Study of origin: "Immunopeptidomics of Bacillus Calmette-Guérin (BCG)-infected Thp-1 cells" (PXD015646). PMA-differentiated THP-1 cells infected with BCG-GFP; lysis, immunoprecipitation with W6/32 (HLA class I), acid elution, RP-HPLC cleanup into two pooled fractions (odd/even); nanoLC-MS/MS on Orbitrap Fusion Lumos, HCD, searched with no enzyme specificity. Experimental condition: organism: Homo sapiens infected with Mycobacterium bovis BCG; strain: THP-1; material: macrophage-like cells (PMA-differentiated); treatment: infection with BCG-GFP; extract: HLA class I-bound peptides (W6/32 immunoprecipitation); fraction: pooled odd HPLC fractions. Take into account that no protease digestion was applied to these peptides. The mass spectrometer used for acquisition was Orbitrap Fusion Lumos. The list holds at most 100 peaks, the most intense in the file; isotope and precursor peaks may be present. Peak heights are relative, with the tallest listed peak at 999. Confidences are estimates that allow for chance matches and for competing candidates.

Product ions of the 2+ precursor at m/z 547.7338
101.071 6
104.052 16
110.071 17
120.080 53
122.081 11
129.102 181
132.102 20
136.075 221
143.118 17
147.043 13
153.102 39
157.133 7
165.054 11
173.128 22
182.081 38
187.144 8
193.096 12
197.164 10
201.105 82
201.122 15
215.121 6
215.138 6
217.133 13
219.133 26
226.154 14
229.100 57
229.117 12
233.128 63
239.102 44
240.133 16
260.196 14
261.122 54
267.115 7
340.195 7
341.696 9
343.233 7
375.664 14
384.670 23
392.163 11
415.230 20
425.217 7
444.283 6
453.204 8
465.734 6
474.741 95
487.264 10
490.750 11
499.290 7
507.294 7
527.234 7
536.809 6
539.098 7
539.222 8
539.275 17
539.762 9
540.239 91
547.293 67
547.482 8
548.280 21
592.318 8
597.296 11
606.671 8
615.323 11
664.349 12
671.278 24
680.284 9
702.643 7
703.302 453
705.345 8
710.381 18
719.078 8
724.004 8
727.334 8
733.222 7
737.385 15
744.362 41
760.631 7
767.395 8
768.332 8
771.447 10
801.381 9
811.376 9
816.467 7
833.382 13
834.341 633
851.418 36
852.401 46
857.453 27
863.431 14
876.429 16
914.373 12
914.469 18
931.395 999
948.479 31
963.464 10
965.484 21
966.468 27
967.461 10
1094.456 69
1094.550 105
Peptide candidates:
1) YPMYSRDY 99%
Chemical formula: C50H67N11O15S
Monoisotopic mass: 1093.4539 Da
Explained intensity: 64%
Bond coverage: 6 of 7
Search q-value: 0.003
From protein: StAR-related lipid transfer protein 7, mitochondrial (STARD7, Q9NQZ5)
Measured neutral mass: 1093.453 Da
Order taken from the database: R6-D7
Annotation: Imm-M (104.052), Imm-Y (136.075), y1 (182.081), PM-28 internal (201.105), PM internal (229.100), a2 (233.128), b2 (261.122), b3 (392.163), y3 (453.204), p-17^2+ (539.222), y4 (540.239), y5 (703.302), y6 (834.341), y7-17 (914.373), y7 (931.395), p (1094.456)